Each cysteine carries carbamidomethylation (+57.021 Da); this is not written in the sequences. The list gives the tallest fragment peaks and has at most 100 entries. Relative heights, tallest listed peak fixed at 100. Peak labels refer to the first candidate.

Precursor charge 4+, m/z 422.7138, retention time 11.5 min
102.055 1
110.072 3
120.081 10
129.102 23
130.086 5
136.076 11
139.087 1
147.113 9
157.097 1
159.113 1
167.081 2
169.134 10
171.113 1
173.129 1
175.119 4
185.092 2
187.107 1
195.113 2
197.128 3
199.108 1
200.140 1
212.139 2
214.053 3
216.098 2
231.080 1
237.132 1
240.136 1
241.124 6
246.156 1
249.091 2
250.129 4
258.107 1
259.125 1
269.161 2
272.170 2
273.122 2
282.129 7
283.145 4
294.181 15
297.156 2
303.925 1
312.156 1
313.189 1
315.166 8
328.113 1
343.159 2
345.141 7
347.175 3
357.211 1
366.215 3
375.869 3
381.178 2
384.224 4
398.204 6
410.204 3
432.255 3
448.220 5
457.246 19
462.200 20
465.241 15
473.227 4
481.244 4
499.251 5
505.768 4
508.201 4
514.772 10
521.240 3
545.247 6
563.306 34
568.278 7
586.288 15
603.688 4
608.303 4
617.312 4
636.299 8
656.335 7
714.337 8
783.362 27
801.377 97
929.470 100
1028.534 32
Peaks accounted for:
m/z 147.11: y1 +K
m/z 294.18: y2 +F
m/z 457.25: y3 +Y
m/z 586.29: y4 +E
m/z 714.34: y5 +Q
m/z 801.38: y6 +S
m/z 929.47: y7 +K
m/z 465.24: y7++
m/z 1028.53: y8 +V
m/z 514.77: y8++
m/z 563.31: y9++ +P
m/z 375.87: y9+++
m/z 656.34: y11++ +AD
m/z 249.09: b2 +TM[+15.9949]
m/z 448.22: b4 +KA
m/z 282.13: b5++ +D
m/z 129.10: y1-H2O
m/z 130.09: y1-NH3
m/z 568.28: y4-H2O
m/z 783.36: y6-H2O
m/z 505.77: y8-H2O++
m/z 185.09: b2-CH4SO
m/z 231.08: b2-H2O
m/z 313.19: b3-CH4SO
m/z 384.22: b4-CH4SO
m/z 216.10: b4-NH3++
m/z 499.25: b5-CH4SO
m/z 545.25: b5-H2O
m/z 273.12: b5-H2O++
m/z 169.13: int. PV-CO
m/z 197.13: int. PV
m/z 200.14: int. KA
m/z 258.11: int. QE
m/z 312.16: int. DPV
m/z 315.17: int. KAD
m/z 345.14: int. SQE
m/z 347.18: int. M[+15.9949]KA
m/z 462.20: int. M[+15.9949]KAD
m/z 508.20: int. SQEY
m/z 102.06: imm E
m/z 120.08: imm F
m/z 136.08: imm Y
ID: TM[+15.9949]KADPVKSQEYFK
ID confidence: high, 99%
Modified residues: oxidation on M2 | Molecular formula: C75H118N18O24S | Error: -1.5 ppm | Bonds covered: 12 of 13 | Protein match: Peroxiredoxin (PPAR00522_LOCUS22015, A0A7S0YR55) | Precursor neutral mass: 1686.826 Da

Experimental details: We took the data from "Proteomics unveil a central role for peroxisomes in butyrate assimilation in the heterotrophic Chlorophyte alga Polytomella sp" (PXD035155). This sample is of Polytomella sp. SAG 198.80 origin. Sample details: strain: SAG 198.80; material: cells; medium: HBP medium with butyrate (1 gC/L); time: exponential growth phase. Digestion was done with trypsin. Data were collected on Q Exactive HF.